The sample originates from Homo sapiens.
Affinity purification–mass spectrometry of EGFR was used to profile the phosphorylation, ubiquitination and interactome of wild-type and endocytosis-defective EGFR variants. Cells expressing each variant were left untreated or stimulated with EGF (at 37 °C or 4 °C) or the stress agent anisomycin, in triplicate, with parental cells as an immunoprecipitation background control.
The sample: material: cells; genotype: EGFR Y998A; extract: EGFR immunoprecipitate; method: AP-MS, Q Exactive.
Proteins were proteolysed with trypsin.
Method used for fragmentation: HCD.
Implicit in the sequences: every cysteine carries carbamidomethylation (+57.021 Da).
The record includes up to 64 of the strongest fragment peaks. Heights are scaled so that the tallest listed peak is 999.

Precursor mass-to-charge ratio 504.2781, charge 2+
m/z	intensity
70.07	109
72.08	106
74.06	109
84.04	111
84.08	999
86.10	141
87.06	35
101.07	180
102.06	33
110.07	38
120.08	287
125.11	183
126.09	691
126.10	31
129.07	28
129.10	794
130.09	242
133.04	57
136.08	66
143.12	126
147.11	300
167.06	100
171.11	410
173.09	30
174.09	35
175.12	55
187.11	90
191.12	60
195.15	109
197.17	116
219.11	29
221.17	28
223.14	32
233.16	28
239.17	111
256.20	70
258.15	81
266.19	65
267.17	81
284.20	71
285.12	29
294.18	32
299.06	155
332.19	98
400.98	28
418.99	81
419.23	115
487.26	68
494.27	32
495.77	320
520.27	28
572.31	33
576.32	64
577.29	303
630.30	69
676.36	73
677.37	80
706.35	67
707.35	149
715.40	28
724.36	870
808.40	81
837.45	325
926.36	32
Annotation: y1 +K 147.11; y3 +GQ 332.19; y4 +S 419.23; y5 +T 520.27; y6 +G 577.29; y7 +F 724.36; y8 +L 837.45; b1 +(ac)-K 171.11; b2 +L 284.20; b6 676.36; y1-H2O 129.10; y1-NH3 130.09; y2-NH3 258.15; y7-H2O 706.35; b2-H2O 266.19; b2-NH3 267.17; b5-NH3 572.31; a1 143.12; a2 256.20; parent-NH3 2+ 495.77; immonium T 74.06; immonium Q-NH3 84.04; immonium K-NH3 84.08; immonium L/I 86.10; immonium Q 101.07; immonium F 120.08
Putative peptide: (ac)-KLFGTSGQK
Chance of being right: 0.99
Matched intensity: 67% | Bonds covered: 7 of 8 | Taxon: Homo sapiens | Residues the ladder does not order: G7-Q8